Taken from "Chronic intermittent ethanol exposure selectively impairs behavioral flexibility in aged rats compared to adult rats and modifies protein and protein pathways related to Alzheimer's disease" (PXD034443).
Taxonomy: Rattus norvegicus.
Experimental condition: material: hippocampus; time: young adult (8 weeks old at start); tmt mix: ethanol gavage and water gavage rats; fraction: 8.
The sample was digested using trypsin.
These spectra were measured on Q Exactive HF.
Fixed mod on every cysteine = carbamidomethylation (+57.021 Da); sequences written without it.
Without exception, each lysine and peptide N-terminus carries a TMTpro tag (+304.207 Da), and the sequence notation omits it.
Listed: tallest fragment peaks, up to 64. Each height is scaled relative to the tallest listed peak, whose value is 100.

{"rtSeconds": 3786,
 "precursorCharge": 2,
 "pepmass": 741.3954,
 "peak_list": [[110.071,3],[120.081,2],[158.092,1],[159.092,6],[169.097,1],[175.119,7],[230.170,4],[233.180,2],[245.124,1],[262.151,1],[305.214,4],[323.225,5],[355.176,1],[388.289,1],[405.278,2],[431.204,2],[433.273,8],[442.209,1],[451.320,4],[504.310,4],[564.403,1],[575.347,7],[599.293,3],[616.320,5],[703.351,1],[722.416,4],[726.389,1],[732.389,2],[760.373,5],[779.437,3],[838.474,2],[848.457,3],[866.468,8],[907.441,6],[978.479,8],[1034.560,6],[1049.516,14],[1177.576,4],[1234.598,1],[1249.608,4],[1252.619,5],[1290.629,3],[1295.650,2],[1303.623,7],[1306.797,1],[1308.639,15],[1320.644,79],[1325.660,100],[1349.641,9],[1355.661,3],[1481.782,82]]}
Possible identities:
1. QAAFGSPAWSR: firm, 99%
Molecular formula: C61[13C]7H101N17[15N]2O18
Monoisotopic mass: 1480.7748 Da
Error: +1.0 ppm
Bonds covered: 9 of 10
Protein: Bridge-like lipid transfer protein family member 3A (Bltp3a, A0A8I5ZTR4)
Protein positions: 448-458
Organism: Rattus norvegicus
Order not fixed by the main ion series: P7-A8
Peak annotations: 175.119 -> y1 | 262.151 -> y2 | 616.320 -> y5 | 703.351 -> y6 | 760.373 -> y7 | 907.441 -> y8 | 978.479 -> y9 | 1049.516 -> y10 | 433.273 -> b1 | 504.310 -> b2 | 575.347 -> b3 | 722.416 -> b4 | 779.437 -> b5 | 866.468 -> b6 | 1034.560 -> b8 | 158.092 -> y1-NH3 | 245.124 -> y2-NH3 | 431.204 -> y3-NH3 | 599.293 -> y5-NH3 | 848.457 -> b6-H2O | 405.278 -> a1 | 838.474 -> a6 | 732.389 -> p-H2O^2 | 1481.782 -> p | 355.176 -> int. PAW | 442.209 -> int. SPAW | 120.081 -> imm(F) | 159.092 -> imm(W) | 305.214 -> whole tag